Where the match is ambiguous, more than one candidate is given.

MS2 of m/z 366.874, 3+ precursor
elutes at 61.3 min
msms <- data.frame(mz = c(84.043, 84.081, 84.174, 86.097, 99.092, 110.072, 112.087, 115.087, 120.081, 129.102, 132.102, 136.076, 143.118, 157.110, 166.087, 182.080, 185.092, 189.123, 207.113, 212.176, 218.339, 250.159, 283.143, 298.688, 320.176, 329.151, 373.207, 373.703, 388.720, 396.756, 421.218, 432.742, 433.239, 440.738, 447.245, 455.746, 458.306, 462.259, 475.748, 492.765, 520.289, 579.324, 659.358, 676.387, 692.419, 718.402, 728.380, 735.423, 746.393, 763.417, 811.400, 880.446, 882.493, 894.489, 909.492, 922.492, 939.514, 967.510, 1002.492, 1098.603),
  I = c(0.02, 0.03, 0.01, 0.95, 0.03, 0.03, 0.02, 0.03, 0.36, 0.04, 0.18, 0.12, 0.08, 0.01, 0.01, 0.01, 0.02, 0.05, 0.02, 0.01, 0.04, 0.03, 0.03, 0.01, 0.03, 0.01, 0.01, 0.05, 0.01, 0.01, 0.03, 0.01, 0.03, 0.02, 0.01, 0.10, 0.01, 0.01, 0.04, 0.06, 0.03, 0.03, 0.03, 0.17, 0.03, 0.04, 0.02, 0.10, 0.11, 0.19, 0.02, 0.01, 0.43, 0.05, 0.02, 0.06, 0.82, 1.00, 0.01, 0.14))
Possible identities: {"RYTVRSFGI": 0.99}
Modifications: none
Calculated mass: 1097.5982 Da
Explained intensity: 77%
Bond coverage: 6 of 8
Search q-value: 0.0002
Source protein: Large ribosomal subunit protein uL5 (RPL11, P62913)
Precursor neutral mass: 1097.600 Da
Fragment assignments: y1 +I 132.102 | y2 +G 189.123 | y5 +RSF 579.324 | b3 +RYT 421.218 | b4 +V 520.289 | b5 +R 676.387 | b6 +S 763.417 | b7(2+) +F 455.746 | b8 +G 967.510 | b5-NH3 659.358 | b6-NH3 746.393 | b6-H2O(2+) 373.207 | b6-NH3(2+) 373.703 | b8-NH3(2+) 475.748 | a6 735.423 | a8 939.514 | precursor 1098.603 | imm. L/I 86.097 | imm. R-NH3 112.087 | imm. F 120.081 | imm. Y 136.076

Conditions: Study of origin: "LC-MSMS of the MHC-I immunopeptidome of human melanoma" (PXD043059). The sample comes from Homo sapiens. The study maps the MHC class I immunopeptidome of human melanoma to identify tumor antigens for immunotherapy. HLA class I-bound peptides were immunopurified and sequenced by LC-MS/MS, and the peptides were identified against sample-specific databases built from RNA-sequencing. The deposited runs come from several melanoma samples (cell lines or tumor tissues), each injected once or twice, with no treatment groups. Experimental condition: extract: MHC class I immunoprecipitated peptides. Proteolytic digestion was not part of the sample preparation. Instrument = orbitrap.